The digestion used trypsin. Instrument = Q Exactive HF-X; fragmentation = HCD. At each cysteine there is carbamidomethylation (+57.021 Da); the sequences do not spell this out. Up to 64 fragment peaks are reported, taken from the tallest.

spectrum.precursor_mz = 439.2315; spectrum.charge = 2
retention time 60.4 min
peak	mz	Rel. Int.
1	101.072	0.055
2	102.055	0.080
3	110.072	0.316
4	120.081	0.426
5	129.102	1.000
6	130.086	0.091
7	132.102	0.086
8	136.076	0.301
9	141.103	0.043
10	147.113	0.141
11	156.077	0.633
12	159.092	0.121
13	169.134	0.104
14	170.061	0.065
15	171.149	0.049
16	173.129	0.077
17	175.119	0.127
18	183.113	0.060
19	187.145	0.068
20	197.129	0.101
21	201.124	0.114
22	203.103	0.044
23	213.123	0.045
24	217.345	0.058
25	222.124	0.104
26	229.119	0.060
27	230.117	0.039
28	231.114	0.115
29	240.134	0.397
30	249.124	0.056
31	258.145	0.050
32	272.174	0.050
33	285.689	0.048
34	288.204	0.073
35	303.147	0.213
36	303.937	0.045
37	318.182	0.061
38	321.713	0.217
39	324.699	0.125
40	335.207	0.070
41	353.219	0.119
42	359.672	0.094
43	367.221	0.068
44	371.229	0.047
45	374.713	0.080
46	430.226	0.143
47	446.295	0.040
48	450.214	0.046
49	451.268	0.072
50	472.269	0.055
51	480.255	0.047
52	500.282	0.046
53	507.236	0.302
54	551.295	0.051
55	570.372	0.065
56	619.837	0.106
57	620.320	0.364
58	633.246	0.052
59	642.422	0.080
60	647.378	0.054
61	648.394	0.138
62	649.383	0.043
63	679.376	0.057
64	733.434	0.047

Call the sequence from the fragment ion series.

Precursor m/z 439.2315, charge 2+, neutral mass 876.448 Da.

Reading from the C-terminal end, the y series starts at water plus a proton (19.018):
y1 156.077: +137.059 = H
y2 303.147: +147.070 = F
y3 450.214: +147.067 = F
y4 507.236: +57.022 = G
y5 620.320: +113.084 = L/I
The last y ion falls 257.14 short of MH+, which corresponds to possibly A + W, or E + K, or R + T

The b ions, taken from the N-terminus, build up from a proton (1.007):
b2 258.145: +257.138 = possibly E + K, or R + T
b3 371.229: +113.084 = L/I

Sequence with mass gaps: (257.138 Da)LGFFH. Mass does not tell L from I, so L stands for either.

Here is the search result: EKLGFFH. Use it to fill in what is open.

EK accounts for the 257.138 gap (calc. 257.138).
Calculated mass 876.449 Da; observed 876.448 Da.

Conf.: confident, 99%
Fragment assignments:
156.077 → y1
303.147 → y2
450.214 → y3
507.236 → y4
620.320 → y5
374.713 → y6^2
258.145 → b2
371.229 → b3
240.134 → b2-H2O
353.219 → b3-H2O
102.055 → a1
430.226 → precursor-H2O^2
318.182 → internal-LGF
110.072 → imm. H
120.081 → imm. F